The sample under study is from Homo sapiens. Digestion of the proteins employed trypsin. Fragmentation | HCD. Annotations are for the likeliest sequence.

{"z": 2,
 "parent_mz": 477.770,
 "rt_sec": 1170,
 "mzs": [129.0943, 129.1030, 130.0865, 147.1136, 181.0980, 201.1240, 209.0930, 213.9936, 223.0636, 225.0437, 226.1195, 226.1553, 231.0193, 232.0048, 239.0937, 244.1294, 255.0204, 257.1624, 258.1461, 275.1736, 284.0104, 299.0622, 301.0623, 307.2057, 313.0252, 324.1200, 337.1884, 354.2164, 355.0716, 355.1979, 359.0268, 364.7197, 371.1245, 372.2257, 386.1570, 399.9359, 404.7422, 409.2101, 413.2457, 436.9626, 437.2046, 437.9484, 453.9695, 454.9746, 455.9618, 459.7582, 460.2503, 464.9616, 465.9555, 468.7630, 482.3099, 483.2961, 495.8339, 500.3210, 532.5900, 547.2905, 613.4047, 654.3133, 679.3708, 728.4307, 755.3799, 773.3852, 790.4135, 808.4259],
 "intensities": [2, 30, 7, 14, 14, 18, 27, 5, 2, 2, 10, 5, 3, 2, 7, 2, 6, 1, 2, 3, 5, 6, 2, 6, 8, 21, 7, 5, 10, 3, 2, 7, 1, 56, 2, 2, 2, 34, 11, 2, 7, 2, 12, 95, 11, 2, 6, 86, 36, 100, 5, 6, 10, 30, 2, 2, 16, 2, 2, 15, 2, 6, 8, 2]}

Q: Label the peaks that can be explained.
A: 147.1136: y1+ +K | 275.1736: y2+ +Q | 372.2257: y3+ +P | 500.3210: y4+ +K | 613.4047: y5+ +I | 307.2057: y5++ | 728.4307: y6+ +D | 364.7197: y6++ | 413.2457: y7++ +P | 808.4259: b7+ | 129.1030: y1-H2O+ | 130.0865: y1-NH3+ | 257.1624: y2-H2O+ | 258.1461: y2-NH3+ | 354.2164: y3-H2O+ | 355.1979: y3-NH3+ | 482.3099: y4-H2O+ | 483.2961: y4-NH3+ | 209.0930: b2-H2O+ | 324.1200: b3-H2O+ | 437.2046: b4-H2O+ | 790.4135: b7-H2O+ | 468.7630: precursor-H2O++ | 226.1195: internal PQ | 226.1553: internal KP

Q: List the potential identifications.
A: {"EPDIKPQK": 0.99}